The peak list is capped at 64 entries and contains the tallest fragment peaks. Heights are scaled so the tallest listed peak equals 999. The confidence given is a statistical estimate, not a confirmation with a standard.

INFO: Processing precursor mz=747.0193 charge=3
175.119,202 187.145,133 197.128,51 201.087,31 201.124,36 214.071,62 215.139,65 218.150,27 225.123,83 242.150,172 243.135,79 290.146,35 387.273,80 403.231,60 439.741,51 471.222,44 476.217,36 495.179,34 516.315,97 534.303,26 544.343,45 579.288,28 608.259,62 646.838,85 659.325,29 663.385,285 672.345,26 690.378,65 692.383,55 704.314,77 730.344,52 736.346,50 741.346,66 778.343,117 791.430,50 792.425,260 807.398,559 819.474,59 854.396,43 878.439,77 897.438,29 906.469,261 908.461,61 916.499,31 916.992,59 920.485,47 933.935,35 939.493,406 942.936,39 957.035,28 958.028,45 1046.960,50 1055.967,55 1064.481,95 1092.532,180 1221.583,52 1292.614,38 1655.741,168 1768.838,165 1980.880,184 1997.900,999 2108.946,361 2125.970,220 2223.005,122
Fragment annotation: y_1 +R = 175.12 | y_3 +LV = 387.27 | y_4 +E = 516.32 | y_5 +F = 663.39 | y_6 +E = 792.43 | y_7 +F = 939.49 | y_8^2 +K = 534.30 | y_12 = 1655.74 | y_13 +I = 1768.84 | y_15 +ND = 1997.90 | y_16 +Q = 2125.97 | b_2 +IQ = 242.15 | b_4 +ND = 471.22 | y_14-NH3^2 = 933.94 | y_15-NH3 = 1980.88 | y_16-NH3 = 2108.95 | b_2-NH3 = 225.12 | b_6-NH3 = 730.34 | precursor-NH3^3 = 741.35 | internal-EL-CO = 215.14 | internal-EL = 243.14
Candidates:
#1 IQNDIYC(cam)ENKFEFELVR, carrying a sodium ion in place of a proton (+21.982 Da) at an undetermined site, fairly confident
From protein: PKD domain containing protein (Fjoh_1123, A5FKW5); Residues: 924-940

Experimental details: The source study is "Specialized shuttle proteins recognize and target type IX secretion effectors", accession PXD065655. Sample species: Flavobacterium johnsoniae. Sample details: strain: CJ1827 (streptomycin-resistant derivative of ATCC 17061); material: cell lysate; medium: Casitone Yeast Extract (CYE); extract: anti-GFP co-immunoprecipitation after DSSO cross-linking. The digestion used trypsin. The mass spectrometer was Q Exactive Plus. These are deconvoluted peaks, so an ion of higher charge, the precursor included, can appear at its 1+ m/z.